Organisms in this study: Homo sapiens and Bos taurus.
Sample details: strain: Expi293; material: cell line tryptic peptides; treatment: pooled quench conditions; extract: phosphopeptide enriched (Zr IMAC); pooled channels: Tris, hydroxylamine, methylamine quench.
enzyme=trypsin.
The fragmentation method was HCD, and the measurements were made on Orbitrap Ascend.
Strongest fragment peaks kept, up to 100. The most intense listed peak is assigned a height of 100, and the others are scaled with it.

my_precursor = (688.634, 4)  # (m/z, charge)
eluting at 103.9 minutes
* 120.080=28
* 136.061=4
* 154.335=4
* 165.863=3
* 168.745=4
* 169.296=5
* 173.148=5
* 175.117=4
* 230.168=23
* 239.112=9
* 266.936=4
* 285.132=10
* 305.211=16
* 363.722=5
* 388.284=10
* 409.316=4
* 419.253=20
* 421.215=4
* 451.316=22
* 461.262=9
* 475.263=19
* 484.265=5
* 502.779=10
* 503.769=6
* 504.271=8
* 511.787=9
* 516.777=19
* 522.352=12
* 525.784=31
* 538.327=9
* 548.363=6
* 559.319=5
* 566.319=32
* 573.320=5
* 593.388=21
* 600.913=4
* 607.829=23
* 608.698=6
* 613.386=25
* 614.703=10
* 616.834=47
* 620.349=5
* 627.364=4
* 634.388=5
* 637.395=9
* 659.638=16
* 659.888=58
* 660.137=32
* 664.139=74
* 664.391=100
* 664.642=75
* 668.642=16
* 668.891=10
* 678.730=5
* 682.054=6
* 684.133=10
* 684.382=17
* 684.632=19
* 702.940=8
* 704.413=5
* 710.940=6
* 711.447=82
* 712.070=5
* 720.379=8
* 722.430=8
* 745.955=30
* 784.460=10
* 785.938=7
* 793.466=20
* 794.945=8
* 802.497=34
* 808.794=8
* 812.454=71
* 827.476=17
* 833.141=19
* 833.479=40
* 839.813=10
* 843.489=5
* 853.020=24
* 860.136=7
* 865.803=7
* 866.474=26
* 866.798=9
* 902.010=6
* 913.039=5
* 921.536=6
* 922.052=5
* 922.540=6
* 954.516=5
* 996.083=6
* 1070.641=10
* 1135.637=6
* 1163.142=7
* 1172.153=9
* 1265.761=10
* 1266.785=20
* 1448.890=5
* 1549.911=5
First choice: (tmtpro)-NFVFHTLS(ph)PVK(tmtpro)AEAAK(tmtpro)
Certainty: near certain
Other possibilities: nothing close
Formula: C106[13C]21H203N24[15N]6O34P
Backbone bonds with an ion: 13 of 15
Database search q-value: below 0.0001
Measured neutral mass: 2750.507 Da
Order not fixed by the main ion series: V3-F4, P9-V10
Ions assigned: 120.080 (F immonium); 239.112 (HT internal); 285.132 (FH internal); 305.211 (whole tag); 419.253 (b1); 451.316 (y1); 475.263 (b5^2); 516.777 (b6-H2O^2); 522.352 (y2); 525.784 (b6^2); 538.327 (a2); 566.319 (b2); 573.320 (b7-H2O^2); 593.388 (y3); 613.386 (y6^2); 616.834 (b8-H3PO4^2); 637.395 (a3); 664.139 (precursor-H3PO4^4); 664.391 (precursor-H3PO4^4 isotope); 664.642 (precursor-H3PO4^4 2nd isotope); 684.133 (precursor-H2O^4); 684.382 (precursor-NH3^4); 684.632 (precursor-NH3^4 isotope); 704.413 (y4-H2O); 711.447 (y8^2); 720.379 (b13^3); 722.430 (y4); 745.955 (y9-H3PO4^2); 784.460 (a4); 785.938 (y9-H2O^2); 793.466 (y5); 794.945 (y9^2); 802.497 (y10-H3PO4^2); 812.454 (b4); 853.020 (y11-H3PO4^2); 902.010 (y11^2)